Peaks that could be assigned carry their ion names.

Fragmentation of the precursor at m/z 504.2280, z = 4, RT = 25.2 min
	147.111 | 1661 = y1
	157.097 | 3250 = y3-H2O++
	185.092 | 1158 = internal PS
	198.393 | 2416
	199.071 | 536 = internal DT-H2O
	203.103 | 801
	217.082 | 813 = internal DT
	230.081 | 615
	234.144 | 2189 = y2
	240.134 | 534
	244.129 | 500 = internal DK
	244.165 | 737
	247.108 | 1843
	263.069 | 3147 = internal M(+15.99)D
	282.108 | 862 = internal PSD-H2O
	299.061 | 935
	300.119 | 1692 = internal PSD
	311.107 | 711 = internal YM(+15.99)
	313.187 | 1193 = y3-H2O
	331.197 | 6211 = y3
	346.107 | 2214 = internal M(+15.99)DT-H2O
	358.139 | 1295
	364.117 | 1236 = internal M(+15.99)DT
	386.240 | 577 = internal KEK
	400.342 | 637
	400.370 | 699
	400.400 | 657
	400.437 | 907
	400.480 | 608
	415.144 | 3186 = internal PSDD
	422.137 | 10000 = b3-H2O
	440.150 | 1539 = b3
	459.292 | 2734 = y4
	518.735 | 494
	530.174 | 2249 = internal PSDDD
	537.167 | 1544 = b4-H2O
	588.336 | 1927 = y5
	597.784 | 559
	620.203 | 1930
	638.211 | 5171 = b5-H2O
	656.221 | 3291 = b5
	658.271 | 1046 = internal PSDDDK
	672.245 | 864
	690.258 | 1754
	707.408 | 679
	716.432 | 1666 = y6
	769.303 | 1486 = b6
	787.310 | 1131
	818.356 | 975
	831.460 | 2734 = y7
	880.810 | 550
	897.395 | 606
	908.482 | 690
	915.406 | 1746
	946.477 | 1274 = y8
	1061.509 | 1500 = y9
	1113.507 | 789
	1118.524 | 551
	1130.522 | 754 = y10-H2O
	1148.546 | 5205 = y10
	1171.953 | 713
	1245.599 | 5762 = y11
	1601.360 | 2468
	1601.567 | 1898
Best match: EYM(+15.99)DTIPSDDDKEKPSK
Probability correct: 0.99
Modified residues: oxidation on M3; Monoisotopic mass: 2012.8885 Da; Intensity explained: 72%; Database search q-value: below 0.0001; Measured neutral mass: 2012.883 Da; Order not fixed by the main ion series: E1-M3, D4-T5

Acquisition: Sampled organism(s): Schistosoma mansoni. Recorded for this sample: material: esophageal fragment of adult worm; time: adult, 45 days after mouse infection. Enzyme: trypsin. Acquired on Q Exactive HF.